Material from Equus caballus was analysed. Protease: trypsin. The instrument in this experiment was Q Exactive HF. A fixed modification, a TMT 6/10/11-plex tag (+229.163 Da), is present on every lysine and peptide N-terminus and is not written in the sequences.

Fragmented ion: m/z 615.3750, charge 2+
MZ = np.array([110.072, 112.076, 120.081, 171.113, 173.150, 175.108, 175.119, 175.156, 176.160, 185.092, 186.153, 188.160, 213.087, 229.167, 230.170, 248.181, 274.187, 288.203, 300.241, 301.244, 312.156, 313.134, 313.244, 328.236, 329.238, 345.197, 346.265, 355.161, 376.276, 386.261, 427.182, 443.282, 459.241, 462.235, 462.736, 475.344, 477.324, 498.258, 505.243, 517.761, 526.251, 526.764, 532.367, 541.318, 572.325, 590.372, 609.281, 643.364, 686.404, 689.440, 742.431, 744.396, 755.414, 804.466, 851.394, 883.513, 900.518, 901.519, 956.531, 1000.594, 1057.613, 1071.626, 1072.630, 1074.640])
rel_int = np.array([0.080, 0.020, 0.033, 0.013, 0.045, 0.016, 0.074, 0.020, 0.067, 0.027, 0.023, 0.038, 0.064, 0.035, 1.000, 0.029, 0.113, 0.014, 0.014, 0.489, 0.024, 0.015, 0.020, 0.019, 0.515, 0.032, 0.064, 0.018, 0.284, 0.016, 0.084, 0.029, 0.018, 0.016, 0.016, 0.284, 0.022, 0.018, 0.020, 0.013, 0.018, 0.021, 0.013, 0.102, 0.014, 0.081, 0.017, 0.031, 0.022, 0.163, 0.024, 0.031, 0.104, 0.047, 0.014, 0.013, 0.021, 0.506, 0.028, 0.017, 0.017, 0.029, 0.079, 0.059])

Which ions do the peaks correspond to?
376.276: y1 +K | 475.344: y2 +V | 590.372: y3 +D | 689.440: y4 +V | 804.466: y5 +D | 901.519: y6 +P | 329.238: b1 +V | 541.318: b3 +PD | 755.414: b5 +VD | 883.513: y6-H2O | 301.244: a1 | 185.092: PD-CO internal | 213.087: PD internal | 312.156: PDV internal | 427.182: PDVD internal | 526.251: PDVDV internal | 230.170: cleaved tag

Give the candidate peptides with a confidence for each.
VPDVDVK
Estimated confidence: near certain, 99%

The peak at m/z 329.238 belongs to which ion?
The identity of the m/z 329.238 peak is b1: the first residue (V), charge 1+.

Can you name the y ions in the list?
y1, y2, y3, y4, y5 and y6.